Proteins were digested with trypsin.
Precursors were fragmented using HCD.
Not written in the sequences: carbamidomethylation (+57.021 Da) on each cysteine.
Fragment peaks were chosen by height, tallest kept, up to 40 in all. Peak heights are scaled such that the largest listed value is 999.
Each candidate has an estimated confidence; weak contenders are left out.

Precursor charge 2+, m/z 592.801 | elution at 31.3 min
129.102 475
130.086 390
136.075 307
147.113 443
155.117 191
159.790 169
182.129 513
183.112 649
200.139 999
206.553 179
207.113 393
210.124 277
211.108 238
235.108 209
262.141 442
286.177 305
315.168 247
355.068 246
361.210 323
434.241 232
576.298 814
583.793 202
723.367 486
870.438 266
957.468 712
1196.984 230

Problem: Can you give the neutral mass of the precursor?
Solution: M = (m/z − 1.00728) × 2 = 1183.587 Da.

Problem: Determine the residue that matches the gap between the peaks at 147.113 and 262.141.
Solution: Here the gap is 115.028, a match for aspartate (D) with its residue mass of 115.027.

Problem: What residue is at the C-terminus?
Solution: Lysine (K).

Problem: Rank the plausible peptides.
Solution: QVSFFSQVDK, 0.99

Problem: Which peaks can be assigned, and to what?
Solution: 129.10 y1-H2O; 130.09 y1-NH3; 147.11 y1; 200.14 a2; 207.11 SF-CO internal; 210.12 b2-H2O; 211.11 b2-NH3; 235.11 SF internal; 262.14 y2; 315.17 b3; 361.21 y3; 576.30 y5; 583.79 precursor-H2O 2+; 723.37 y6; 870.44 y7; 957.47 y8

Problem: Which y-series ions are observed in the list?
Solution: y1, y2, y3, y5, y6, y7 and y8.

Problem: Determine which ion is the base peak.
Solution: m/z 200.139: a2, the first 2 residues (QV), charge 1+, minus CO.